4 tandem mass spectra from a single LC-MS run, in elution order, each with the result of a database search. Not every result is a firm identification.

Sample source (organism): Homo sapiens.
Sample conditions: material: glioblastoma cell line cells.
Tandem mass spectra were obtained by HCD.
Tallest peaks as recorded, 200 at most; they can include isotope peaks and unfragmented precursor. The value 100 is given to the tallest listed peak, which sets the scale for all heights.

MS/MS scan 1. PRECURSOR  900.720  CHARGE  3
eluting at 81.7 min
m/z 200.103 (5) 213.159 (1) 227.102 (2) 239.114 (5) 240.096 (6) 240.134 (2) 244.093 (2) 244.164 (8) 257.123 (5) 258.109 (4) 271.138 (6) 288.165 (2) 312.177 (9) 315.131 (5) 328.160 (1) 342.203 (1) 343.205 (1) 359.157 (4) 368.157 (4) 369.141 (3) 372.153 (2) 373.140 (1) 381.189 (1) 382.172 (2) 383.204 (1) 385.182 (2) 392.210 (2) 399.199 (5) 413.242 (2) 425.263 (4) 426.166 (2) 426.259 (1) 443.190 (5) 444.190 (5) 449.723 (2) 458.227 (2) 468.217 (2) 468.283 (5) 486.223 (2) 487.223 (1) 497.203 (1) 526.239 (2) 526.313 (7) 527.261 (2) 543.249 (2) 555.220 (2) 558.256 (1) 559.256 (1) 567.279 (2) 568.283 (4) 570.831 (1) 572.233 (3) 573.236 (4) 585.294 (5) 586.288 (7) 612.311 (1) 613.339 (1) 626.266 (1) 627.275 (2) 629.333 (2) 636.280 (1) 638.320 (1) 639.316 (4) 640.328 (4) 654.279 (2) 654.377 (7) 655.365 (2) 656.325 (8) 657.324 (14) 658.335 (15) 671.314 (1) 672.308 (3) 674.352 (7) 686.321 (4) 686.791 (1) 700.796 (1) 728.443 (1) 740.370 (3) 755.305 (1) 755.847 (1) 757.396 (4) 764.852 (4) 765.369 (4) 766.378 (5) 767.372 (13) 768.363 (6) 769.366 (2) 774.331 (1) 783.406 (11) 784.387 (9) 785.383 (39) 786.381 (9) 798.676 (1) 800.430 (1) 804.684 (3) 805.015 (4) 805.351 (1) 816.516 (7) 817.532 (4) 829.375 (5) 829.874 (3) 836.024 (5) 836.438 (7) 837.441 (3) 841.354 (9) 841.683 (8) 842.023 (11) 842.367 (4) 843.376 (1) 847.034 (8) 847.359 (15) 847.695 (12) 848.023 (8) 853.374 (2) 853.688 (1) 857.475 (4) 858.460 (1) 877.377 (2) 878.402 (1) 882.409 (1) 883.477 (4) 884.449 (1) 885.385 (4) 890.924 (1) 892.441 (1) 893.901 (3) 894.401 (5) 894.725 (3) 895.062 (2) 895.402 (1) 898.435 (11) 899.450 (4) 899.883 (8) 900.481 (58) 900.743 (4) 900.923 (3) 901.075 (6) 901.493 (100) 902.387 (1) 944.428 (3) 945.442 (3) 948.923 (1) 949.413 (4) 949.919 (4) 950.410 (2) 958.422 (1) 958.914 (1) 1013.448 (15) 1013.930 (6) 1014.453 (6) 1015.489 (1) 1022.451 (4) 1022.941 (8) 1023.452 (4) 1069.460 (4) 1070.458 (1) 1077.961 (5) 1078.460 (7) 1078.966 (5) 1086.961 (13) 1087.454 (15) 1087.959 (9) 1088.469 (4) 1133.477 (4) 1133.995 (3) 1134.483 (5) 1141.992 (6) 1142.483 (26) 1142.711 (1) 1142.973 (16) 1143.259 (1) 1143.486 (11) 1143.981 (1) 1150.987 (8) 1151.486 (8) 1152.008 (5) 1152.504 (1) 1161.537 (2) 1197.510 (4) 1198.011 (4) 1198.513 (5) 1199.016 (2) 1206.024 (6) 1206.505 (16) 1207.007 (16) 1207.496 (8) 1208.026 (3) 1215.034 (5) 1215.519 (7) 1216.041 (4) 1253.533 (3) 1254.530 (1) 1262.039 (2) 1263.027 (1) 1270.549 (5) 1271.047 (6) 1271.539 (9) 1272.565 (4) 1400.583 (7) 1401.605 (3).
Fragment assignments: 312.177 is y2 +HR, 425.263 is y3 +L, 526.313 is y4 +T, 654.377 is y5 +Q, 783.406 is y6 +E, 392.210 is y6(2+), 898.435 is y7 +D, 449.723 is y7(2+), 1013.448 is y8 +D, 636.280 is y10(2+) +EE, 1400.583 is y11 +E, 700.796 is y11(2+), 764.852 is y12(2+) +K, 829.375 is y13(2+) +E, 893.901 is y14(2+) +E, 1022.451 is y16(2+) +EQ, 1086.961 is y17(2+) +E, 1150.987 is y18(2+) +Q, 1215.034 is y19(2+) +Q, 271.138 is b3 +AAQ, 399.199 is b4 +Q, 527.261 is b5 +Q, 766.378 is y6-NH3, 383.204 is y6-H2O(2+), 1253.533 is y10-H2O, 627.275 is y10-H2O(2+), 755.847 is y12-H2O(2+), 885.385 is y14-NH3(2+), 948.923 is y15-H2O(2+), 949.413 is y15-NH3(2+), 1013.930 is y16-NH3(2+), 1077.961 is y17-H2O(2+), 1141.992 is y18-H2O(2+), 1142.483 is y18-NH3(2+), 1206.024 is y19-H2O(2+), 1206.505 is y19-NH3(2+), 1270.549 is y20-NH3(2+), 381.189 is b4-H2O, 382.172 is b4-NH3, 894.401 is parent-H2O(3+), 894.725 is parent-NH3(3+), 328.160 is AQQ internal, 359.157 is EQT internal, 385.182 is QQQ internal, 829.874 is y13(2+) M+1, 895.062 is parent-NH3(3+) M+1, 895.402 is parent-NH3(3+) M+2, 949.919 is y15-NH3(2+) M+1, 1014.453 is y8 M+1, 1078.460 is y17-H2O(2+) M+1, 1078.966 is y17-H2O(2+) M+2, 1087.454 is y17(2+) M+1, 1087.959 is y17(2+) M+2, 1088.469 is y17(2+) M+3, 1151.486 is y18(2+) M+1, 1207.007 is y19-NH3(2+) M+1, 1254.530 is y10-H2O M+1, 1271.047 is y20-NH3(2+) M+1, 1271.539 is y20-NH3(2+) M+2
Likeliest peptide: AAQQQEEQEEKEEEDDEQTLHR isolated at M+1
Confidence: fair
Other contenders: AAQQQEEQ(deam)EEKEEEDDEQTLHR, speculative; AAQQQ(deam)EEQEEKEEEDDEQTLHR, speculative

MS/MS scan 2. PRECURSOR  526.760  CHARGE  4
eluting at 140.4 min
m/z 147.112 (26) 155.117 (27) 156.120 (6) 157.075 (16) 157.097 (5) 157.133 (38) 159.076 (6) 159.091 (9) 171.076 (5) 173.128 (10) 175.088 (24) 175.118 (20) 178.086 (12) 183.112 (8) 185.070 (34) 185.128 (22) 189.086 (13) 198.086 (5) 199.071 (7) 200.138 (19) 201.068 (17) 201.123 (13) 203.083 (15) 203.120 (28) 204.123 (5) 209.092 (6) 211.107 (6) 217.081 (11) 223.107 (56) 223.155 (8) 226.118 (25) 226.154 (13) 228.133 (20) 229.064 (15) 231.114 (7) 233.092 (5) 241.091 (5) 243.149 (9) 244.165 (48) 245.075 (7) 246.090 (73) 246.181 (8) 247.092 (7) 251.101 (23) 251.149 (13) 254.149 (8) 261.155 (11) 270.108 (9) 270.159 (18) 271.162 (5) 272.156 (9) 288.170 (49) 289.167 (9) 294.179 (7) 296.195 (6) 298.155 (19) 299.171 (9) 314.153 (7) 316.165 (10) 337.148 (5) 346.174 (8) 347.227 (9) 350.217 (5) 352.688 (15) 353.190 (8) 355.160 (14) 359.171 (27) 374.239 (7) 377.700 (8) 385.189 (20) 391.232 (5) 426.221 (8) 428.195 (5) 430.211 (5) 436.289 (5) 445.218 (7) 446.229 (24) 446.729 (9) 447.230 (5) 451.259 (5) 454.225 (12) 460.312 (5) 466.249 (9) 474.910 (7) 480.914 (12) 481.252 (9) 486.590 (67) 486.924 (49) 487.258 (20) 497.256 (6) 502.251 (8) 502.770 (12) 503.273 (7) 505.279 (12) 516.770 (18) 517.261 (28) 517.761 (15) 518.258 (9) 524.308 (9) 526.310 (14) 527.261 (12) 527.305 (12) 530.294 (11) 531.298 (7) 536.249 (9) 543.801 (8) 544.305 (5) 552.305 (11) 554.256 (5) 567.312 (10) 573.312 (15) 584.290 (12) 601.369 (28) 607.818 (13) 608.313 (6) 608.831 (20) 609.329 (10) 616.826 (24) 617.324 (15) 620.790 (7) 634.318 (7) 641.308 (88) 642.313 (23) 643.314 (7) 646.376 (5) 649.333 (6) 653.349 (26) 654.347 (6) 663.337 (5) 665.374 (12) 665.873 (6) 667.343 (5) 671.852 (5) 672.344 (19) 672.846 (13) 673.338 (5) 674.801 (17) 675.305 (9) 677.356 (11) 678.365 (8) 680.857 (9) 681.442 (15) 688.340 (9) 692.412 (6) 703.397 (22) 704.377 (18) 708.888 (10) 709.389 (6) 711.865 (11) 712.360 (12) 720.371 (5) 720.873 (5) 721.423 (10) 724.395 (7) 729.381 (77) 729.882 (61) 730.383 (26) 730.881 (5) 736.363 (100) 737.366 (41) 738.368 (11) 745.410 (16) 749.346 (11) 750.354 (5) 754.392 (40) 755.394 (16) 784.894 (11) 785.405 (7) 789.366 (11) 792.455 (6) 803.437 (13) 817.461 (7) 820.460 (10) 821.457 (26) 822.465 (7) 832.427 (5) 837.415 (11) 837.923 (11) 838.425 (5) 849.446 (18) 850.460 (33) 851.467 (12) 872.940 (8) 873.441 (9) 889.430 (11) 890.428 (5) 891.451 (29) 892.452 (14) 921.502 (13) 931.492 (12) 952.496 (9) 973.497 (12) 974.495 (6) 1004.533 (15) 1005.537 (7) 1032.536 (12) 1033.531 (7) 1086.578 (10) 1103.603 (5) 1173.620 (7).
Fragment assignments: 175.118 is y1 +R, 426.221 is y3 +HN, 497.256 is y4 +A, 584.290 is y5 +S, 641.308 is y6 +G, 754.392 is y7 +I, 377.700 is y7(2+), 891.451 is y8 +H, 446.229 is y8(2+), 1004.533 is y9 +L, 502.770 is y9(2+), 1103.603 is y10 +V, 552.305 is y10(2+), 616.826 is y11(2+) +E, 680.857 is y12(2+) +Q, 729.381 is y13(2+) +P, 486.590 is y13(3+), 837.415 is y15(2+) +SE, 872.940 is y16(2+) +A, 246.090 is b2 +MN, 359.171 is b3 +L, 430.211 is b4 +A, 1086.578 is y10-NH3, 607.818 is y11-H2O(2+), 671.852 is y12-H2O(2+), 672.344 is y12-NH3(2+), 720.371 is y13-H2O(2+), 784.894 is y14-H2O(2+), 229.064 is b2-NH3, 299.171 is NLA internal, 337.148 is EPQ-H2O internal, 350.217 is VLH internal, 355.160 is EPQ internal, 454.225 is PQEV internal, 567.312 is PQEVL internal, 247.092 is b2 M+1, 446.729 is y8(2+) M+1, 447.230 is y8(2+) M+2, 486.924 is y13(3+) M+1, 487.258 is y13(3+) M+2, 503.273 is y9(2+) M+1, 617.324 is y11(2+) M+1, 642.313 is y6 M+1, 643.314 is y6 M+2, 672.846 is y12-NH3(2+) M+1, 720.873 is y13-H2O(2+) M+1, 729.882 is y13(2+) M+1, 730.383 is y13(2+) M+2, 730.881 is y13(2+) M+3, 755.394 is y7 M+1, 837.923 is y15(2+) M+1, 838.425 is y15(2+) M+2, 873.441 is y16(2+) M+1, 892.452 is y8 M+1, 1005.537 is y9 M+1
Likeliest peptide: MNLASEPQEVLHIGSAHNR isolated at M+1
Confidence: fair
Other contenders: MN(deam)LASEPQEVLHIGSAHNR, speculative
Either deamidation, or the instrument picked a heavier isotope.

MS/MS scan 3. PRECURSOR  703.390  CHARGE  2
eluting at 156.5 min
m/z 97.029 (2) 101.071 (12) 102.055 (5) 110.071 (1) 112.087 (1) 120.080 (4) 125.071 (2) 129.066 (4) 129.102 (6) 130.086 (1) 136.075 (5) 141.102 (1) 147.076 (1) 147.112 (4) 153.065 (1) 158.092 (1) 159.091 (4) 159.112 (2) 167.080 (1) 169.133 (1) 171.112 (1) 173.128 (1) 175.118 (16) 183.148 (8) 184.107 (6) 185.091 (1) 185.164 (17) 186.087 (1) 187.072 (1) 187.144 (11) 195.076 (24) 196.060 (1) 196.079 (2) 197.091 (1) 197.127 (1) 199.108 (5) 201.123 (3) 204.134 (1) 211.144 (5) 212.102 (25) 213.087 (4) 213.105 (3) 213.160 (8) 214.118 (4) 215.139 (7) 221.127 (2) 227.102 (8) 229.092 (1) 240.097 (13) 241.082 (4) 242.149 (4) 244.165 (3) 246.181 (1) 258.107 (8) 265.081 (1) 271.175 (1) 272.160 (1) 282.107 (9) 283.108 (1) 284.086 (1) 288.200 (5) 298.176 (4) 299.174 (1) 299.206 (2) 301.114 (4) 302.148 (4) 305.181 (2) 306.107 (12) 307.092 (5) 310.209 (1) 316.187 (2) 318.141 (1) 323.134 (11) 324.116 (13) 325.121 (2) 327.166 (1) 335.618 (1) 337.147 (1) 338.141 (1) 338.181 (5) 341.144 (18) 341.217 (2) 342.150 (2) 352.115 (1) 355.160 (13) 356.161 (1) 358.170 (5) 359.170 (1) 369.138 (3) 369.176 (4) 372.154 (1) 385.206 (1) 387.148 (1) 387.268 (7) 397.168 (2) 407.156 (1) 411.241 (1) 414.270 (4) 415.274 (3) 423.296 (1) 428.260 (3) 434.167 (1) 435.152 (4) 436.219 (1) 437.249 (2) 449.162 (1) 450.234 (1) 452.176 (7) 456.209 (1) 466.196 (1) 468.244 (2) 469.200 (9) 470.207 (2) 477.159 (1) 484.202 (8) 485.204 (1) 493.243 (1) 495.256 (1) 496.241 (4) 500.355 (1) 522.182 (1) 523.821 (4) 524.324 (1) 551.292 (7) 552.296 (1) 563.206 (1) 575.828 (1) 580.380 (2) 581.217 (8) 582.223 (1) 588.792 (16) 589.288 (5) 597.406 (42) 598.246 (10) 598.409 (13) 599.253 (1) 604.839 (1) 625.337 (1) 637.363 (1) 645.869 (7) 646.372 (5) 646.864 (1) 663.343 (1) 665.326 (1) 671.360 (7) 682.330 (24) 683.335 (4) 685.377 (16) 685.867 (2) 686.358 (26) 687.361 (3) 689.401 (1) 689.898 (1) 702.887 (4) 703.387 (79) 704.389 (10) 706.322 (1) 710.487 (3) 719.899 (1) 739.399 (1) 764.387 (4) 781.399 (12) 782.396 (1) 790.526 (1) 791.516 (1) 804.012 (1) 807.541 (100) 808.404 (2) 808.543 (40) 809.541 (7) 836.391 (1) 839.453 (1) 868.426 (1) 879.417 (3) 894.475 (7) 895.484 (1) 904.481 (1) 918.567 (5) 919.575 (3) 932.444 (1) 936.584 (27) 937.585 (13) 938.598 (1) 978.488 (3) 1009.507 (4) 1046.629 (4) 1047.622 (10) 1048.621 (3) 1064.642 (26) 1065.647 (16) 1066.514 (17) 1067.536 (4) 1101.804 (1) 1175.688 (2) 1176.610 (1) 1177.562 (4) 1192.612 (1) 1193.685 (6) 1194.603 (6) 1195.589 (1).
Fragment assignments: 175.118 is y1 +R, 288.200 is y2 +L, 387.268 is y3 +V, 500.355 is y4 +I, 597.406 is y5 +P, 710.487 is y6 +I, 807.541 is y7 +P, 936.584 is y8 +E, 1064.642 is y9 +Q, 1193.685 is y10 +E, 645.869 is y11(2+) +P, 212.102 is b2 +NP, 341.144 is b3 +E, 469.200 is b4 +Q, 598.246 is b5 +E, 158.092 is y1-NH3, 271.175 is y2-NH3, 580.380 is y5-NH3, 918.567 is y8-H2O, 1046.629 is y9-H2O, 1047.622 is y9-NH3, 523.821 is y9-H2O(2+), 637.363 is y11-NH3(2+), 195.076 is b2-NH3, 323.134 is b3-H2O, 324.116 is b3-NH3, 452.176 is b4-NH3, 581.217 is b5-NH3, 184.107 is a2, 183.148 is PI-CO internal, 185.164 is IV-CO internal, 199.108 is PE-CO internal, 211.144 is PI internal, 213.160 is IV internal, 227.102 is PE internal, 240.097 is EQ-H2O internal, 258.107 is EQ internal, 310.209 is PIV internal, 337.147 is PEQ-H2O internal, 355.160 is PEQ internal, 369.138 is EQE-H2O internal, 387.148 is EQE internal, 423.296 is IPIV internal, 468.244 is QEPI internal, 484.202 is PEQE internal, 101.071 is imm. Q, 102.055 is imm. E, 112.087 is imm. R-NH3, 196.079 is b2-NH3 M+1, 213.105 is b2 M+1, 325.121 is b3-NH3 M+1, 342.150 is b3 M+1, 356.161 is PEQ internal M+1, 470.207 is b4 M+1, 485.204 is PEQE internal M+1, 524.324 is y9-H2O(2+) M+1, 582.223 is b5-NH3 M+1, 598.409 is y5 M+1, 599.253 is b5 M+1, 646.372 is y11(2+) M+1, 808.543 is y7 M+1, 809.541 is y7 M+2, 919.575 is y8-H2O M+1, 937.585 is y8 M+1, 1048.621 is y9-NH3 M+1, 1065.647 is y9 M+1
Likeliest peptide: NPEQEPIPIVLR isolated at M+1
Confidence: good

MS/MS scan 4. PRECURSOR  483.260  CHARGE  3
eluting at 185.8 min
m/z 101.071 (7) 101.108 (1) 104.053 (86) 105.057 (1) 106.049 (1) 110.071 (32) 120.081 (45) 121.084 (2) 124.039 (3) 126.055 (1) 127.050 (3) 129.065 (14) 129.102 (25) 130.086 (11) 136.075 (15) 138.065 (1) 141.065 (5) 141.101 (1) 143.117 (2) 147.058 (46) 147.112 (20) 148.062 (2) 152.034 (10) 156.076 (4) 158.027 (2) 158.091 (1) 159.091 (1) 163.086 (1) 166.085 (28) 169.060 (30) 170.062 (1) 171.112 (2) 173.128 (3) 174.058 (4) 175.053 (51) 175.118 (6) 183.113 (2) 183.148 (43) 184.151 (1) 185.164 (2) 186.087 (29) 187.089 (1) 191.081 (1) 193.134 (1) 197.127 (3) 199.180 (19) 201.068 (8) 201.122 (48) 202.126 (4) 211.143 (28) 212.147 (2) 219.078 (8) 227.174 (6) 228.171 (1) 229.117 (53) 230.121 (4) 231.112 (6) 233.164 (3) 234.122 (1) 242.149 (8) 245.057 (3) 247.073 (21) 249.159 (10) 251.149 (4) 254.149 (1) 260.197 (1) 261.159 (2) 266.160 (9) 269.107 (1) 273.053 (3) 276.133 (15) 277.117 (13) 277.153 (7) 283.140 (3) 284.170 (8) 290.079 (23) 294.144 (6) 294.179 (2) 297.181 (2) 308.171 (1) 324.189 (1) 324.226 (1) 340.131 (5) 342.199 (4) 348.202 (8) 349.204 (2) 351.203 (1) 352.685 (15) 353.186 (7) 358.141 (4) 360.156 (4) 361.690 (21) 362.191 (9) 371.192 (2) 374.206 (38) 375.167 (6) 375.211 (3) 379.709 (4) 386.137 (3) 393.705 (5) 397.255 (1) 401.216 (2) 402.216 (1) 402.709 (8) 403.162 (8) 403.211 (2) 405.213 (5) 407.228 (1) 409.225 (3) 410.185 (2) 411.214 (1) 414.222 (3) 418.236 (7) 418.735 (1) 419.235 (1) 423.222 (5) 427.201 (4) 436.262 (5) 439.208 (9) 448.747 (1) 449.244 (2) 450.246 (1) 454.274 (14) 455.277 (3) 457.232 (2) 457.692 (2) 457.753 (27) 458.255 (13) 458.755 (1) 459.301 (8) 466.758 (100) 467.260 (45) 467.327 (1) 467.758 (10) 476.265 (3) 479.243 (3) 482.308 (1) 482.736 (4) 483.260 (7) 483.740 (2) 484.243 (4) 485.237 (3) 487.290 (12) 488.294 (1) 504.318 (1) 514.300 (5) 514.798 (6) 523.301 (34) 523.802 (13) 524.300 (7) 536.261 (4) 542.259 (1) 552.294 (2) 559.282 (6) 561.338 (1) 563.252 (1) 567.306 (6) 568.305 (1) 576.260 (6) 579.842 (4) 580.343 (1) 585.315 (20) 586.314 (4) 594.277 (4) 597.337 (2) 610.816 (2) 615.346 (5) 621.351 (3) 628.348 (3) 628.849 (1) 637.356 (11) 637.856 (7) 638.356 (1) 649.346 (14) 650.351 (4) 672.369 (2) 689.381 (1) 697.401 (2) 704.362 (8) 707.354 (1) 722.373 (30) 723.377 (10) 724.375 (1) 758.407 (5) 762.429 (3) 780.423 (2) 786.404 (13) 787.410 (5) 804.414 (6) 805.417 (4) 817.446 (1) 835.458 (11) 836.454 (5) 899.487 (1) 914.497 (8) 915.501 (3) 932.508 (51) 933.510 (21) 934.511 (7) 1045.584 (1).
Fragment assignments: 147.112 is y1 +K, 284.170 is y2 +H, 397.255 is y3 +L, 454.274 is y4 +G, 585.315 is y5 +M, 722.373 is y6 +H, 361.690 is y6(2+), 835.458 is y7 +L, 418.236 is y7(2+), 932.508 is y8 +P, 466.758 is y8(2+), 1045.584 is y9 +L, 523.301 is y9(2+), 349.204 is y9(3+), 579.842 is y10(2+) +L, 637.356 is y11(2+) +D, 175.053 is b1 +(carb)-M, 290.079 is b2 +D, 403.162 is b3 +L, 129.102 is y1-H2O, 130.086 is y1-NH3, 266.160 is y2-H2O, 436.262 is y4-H2O, 628.348 is y11-H2O(2+), 423.222 is b7-H2O(2+), 147.058 is a1, 375.167 is a3, 724.375 is parent(2+), 143.117 is GL-CO internal, 171.112 is GL internal, 183.148 is LP-CO internal, 199.180 is LL-CO internal, 201.122 is DL-CO internal, 211.143 is LP internal, 227.174 is LL internal, 229.117 is DL internal, 251.149 is LH internal, 269.107 is HM internal, 308.171 is GLH internal, 324.226 is LLP internal, 342.199 is DLL internal, 348.202 is PLH internal, 439.208 is LHMG internal, 479.243 is PLHM internal, 536.261 is PLHMG internal, 649.346 is PLHMGL internal, 101.108 is imm. K, 104.053 is imm. M, 110.071 is imm. H, 105.057 is imm. M M+1, 148.062 is a1 M+1, 184.151 is LP-CO internal M+1, 202.126 is DL-CO internal M+1, 212.147 is LP internal M+1, 230.121 is DL internal M+1, 362.191 is y6(2+) M+1, 418.735 is y7(2+) M+1, 419.235 is y7(2+) M+2, 455.277 is y4 M+1, 467.260 is y8(2+) M+1, 467.758 is y8(2+) M+2, 523.802 is y9(2+) M+1, 524.300 is y9(2+) M+2, 580.343 is y10(2+) M+1, 586.314 is y5 M+1, 628.849 is y11-H2O(2+) M+1, 637.856 is y11(2+) M+1, 638.356 is y11(2+) M+2, 650.351 is PLHMGL internal M+1, 723.377 is y6 M+1, 836.454 is y7 M+1, 933.510 is y8 M+1, 934.511 is y8 M+2
Likeliest peptide: (carb)-MDLLPLHMGLHK
Confidence: good